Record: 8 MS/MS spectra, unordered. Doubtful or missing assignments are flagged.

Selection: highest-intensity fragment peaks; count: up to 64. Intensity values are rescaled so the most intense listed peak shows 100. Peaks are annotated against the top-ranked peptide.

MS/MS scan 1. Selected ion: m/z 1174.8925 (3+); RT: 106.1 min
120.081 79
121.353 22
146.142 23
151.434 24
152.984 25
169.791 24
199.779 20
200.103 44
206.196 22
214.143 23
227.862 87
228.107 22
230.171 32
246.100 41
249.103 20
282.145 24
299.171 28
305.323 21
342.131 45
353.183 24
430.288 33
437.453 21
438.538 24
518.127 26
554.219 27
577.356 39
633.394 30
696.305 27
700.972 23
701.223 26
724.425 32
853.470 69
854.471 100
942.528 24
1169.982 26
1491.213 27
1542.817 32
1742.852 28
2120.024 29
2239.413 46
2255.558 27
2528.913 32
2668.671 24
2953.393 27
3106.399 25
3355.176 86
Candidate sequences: no reliable match

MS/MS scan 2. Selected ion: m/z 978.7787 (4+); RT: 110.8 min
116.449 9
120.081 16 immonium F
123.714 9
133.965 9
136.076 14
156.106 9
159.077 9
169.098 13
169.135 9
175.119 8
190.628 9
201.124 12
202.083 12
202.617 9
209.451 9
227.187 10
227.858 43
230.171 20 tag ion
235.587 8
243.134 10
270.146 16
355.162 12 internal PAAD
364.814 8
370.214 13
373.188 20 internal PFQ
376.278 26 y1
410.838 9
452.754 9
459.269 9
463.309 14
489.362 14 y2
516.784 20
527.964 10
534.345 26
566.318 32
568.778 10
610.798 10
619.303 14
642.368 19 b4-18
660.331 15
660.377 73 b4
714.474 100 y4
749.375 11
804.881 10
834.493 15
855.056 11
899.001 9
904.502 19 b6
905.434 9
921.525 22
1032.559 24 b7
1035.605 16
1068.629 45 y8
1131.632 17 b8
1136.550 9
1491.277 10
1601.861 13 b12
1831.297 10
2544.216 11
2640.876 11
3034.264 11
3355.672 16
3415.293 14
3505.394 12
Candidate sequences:
* (tmt)-EVTTPFQVLLEDISGNSFIENPLAPAADPQLK(tmt)	very likely
Calculated monoisotopic mass: 3911.0974 Da; Error: -3.0 ppm; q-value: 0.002

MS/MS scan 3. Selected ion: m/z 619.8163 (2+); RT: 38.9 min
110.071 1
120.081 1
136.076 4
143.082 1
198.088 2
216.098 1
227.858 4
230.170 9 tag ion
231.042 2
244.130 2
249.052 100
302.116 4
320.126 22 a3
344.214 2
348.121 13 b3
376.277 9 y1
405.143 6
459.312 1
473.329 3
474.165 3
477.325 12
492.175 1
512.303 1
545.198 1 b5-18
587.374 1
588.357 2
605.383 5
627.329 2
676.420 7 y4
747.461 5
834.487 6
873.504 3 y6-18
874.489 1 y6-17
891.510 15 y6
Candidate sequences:
* (ac)-M(ox)ASSQVSNK(tmt)	long shot

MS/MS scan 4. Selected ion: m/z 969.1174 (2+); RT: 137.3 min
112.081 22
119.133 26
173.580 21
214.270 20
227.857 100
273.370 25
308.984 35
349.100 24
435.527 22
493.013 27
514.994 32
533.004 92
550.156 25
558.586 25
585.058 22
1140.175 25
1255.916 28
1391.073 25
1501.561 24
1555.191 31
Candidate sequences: not identified

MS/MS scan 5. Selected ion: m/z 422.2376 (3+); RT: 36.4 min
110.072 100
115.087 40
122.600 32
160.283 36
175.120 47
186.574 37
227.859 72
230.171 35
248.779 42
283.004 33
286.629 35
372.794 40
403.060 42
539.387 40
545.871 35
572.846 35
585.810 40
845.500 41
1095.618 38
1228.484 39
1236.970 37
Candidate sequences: none found

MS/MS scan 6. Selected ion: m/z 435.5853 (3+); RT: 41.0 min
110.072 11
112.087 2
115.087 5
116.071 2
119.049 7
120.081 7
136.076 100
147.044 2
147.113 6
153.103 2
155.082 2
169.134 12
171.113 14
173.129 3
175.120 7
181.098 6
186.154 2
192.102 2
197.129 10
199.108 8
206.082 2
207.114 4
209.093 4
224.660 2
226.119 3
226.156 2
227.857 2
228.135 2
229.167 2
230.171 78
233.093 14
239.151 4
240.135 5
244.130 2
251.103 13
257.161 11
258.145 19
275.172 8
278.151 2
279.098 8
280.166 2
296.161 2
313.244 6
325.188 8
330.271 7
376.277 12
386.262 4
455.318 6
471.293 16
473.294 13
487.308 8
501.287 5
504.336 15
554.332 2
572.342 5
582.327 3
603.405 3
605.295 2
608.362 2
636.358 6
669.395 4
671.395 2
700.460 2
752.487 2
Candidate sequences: no confident match

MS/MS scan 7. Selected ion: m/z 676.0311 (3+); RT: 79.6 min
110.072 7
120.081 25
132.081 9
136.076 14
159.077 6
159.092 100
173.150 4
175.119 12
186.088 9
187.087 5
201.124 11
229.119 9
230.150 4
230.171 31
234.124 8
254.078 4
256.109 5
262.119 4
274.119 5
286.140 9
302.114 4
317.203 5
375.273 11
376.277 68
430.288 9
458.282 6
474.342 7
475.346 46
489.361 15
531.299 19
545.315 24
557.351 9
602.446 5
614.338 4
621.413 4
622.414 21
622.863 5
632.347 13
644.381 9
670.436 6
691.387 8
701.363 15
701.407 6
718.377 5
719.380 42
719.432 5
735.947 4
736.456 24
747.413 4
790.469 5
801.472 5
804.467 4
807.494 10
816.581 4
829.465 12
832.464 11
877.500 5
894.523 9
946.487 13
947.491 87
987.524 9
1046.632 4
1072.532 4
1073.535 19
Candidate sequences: unassigned

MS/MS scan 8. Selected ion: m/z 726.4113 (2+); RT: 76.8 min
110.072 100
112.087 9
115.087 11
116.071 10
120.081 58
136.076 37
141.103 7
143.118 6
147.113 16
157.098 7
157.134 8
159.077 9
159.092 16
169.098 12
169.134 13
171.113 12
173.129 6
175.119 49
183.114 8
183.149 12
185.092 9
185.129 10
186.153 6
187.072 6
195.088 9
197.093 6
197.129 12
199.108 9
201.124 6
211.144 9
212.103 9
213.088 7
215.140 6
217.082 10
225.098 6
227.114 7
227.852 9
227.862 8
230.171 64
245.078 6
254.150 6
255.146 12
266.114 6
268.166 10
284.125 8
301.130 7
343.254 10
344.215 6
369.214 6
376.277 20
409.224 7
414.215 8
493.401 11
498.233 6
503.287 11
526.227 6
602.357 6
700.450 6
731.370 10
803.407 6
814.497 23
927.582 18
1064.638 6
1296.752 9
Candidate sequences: none found

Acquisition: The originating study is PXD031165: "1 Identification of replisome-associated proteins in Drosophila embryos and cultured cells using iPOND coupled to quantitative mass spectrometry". The biological material was derived from Drosophila melanogaster. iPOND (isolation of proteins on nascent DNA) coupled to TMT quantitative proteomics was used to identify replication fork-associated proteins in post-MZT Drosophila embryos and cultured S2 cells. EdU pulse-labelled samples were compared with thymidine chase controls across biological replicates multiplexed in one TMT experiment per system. Conditions of this sample: extract: iPOND streptavidin pull-down of EdU-labelled nascent chromatin; multiplexed conditions: EdU pulse and thymidine chase replicates. Proteins were cut into peptides with trypsin. Fragmentation was done with HCD.